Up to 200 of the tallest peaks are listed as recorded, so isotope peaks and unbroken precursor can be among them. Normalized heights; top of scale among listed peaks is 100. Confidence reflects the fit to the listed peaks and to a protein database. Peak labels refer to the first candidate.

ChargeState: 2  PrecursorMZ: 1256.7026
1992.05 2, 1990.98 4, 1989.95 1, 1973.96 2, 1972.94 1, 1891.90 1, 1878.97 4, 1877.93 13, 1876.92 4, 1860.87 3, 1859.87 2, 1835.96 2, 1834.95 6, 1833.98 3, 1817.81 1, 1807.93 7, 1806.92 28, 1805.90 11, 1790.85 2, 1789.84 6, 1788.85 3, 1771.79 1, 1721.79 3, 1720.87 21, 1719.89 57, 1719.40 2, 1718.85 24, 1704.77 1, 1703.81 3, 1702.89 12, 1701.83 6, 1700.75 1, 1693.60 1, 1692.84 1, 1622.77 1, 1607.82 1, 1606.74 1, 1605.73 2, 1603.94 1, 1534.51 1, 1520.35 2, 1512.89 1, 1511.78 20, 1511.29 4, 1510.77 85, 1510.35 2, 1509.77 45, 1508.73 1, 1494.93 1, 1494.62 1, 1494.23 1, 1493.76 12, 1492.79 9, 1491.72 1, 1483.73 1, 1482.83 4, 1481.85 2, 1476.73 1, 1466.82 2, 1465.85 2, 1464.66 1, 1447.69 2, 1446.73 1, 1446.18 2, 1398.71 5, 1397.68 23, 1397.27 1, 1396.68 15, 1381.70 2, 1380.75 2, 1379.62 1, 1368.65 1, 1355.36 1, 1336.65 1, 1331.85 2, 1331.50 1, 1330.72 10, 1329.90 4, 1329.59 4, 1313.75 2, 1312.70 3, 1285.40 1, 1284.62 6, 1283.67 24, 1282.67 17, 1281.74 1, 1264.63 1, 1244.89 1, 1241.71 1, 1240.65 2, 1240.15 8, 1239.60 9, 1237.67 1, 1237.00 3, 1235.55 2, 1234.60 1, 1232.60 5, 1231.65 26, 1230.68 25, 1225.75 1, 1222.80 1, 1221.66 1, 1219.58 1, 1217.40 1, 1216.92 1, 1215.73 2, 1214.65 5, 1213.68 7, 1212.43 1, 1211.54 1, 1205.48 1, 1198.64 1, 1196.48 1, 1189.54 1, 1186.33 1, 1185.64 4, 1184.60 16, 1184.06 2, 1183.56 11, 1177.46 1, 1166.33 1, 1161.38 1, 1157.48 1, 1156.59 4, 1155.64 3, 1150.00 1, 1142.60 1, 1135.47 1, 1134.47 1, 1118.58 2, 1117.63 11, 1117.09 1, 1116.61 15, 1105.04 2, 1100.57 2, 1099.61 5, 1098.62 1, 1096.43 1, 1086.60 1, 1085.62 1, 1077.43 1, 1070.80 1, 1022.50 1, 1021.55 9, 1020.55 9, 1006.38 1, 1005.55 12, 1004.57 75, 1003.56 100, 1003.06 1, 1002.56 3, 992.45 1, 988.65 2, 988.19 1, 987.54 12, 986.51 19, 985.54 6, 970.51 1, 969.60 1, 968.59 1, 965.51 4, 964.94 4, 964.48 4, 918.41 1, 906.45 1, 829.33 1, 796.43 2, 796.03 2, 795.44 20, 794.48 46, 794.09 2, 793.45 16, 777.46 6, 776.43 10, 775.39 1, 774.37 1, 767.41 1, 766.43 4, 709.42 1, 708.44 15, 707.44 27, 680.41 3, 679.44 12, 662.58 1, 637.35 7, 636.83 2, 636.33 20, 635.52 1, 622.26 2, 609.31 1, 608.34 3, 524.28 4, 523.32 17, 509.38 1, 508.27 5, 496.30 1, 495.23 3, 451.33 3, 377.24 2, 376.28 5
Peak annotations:
- y1 +K[TMTpro], 451.33
- y2 +G, 508.27
- y5 +NGN, 793.45
- y7 +PI, 1003.56
- y8 +L, 1116.61
- y9 +N, 1230.68
- y11 +YV, 1492.79
- y13 +PE, 1718.85
- y14 +S, 1805.90
- y15 +A, 1876.92
- b1 +[TMTpro]-A, 376.28
- b2 +F, 523.32
- b3 +L, 636.33
- b4 +A, 707.44
- b5 +S, 794.48
- b7 +PE, 1020.55
- b8 +Y, 1183.56
- b9 +V, 1282.67
- b10 +N, 1396.68
- b11 +L, 1509.77
- b13 +PI, 1719.89
- b14 +N, 1833.98
- y7-18, 985.54
- y8-17, 1099.61
- y9-17, 1213.68
- y10-17, 1312.70
- y14-17, 1788.85
- b7-18, 1002.56
- b13-17, 1702.89
- a2, 495.23
- a3, 608.34
- a5, 766.43
- a8, 1155.64
- a11, 1481.85
- y4 or a4, 679.44
- b5-18 or y5-17, 776.43
- y7-17 or y16-18^2, 986.51
- b1 M+1, 377.24
- y2 M+1, 509.38
- b2 M+1, 524.28
- b4 M+1, 708.44
- b5 M+1, 795.44
- y7 M+1, 1004.57
- y8-17 M+1, 1100.57
- y9-17 M+1, 1214.65
- y10-17 M+1, 1313.75
- b13-17 M+1, 1703.81
- b13 M+1, 1720.87
Proposed sequence: [TMTpro]-AFLASPEYVNLPINGNGK[TMTpro] (0.99)
Elemental formula: C103[13C]14H184N24[15N]4O32 | Matched intensity: 56% | Bond coverage: 14 of 17 | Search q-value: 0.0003 | Protein match: Glutathione S-transferase P (GSTP1, P09211)

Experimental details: This sample is of Homo sapiens origin. Sample details: strain: Ramos; material: cells; extract: streptavidin enrichment of probe-labelled proteins (protein-directed ABPP); method: TMT multiplex, MS3, Orbitrap; multiplexed conditions: DMSO or competitors FWG-1A, FWG-1B, FWG-2A, FWG-2B (50 µM, 3 h) followed by alkyne probes FWG-3A, FWG-3B, FWG-4A, FWG-4B (10 µM, 1 h); fraction: 09. Digestion: trypsin. For these spectra the fragmentation method was CID. Fragment m/z values are accurate only to about 0.5.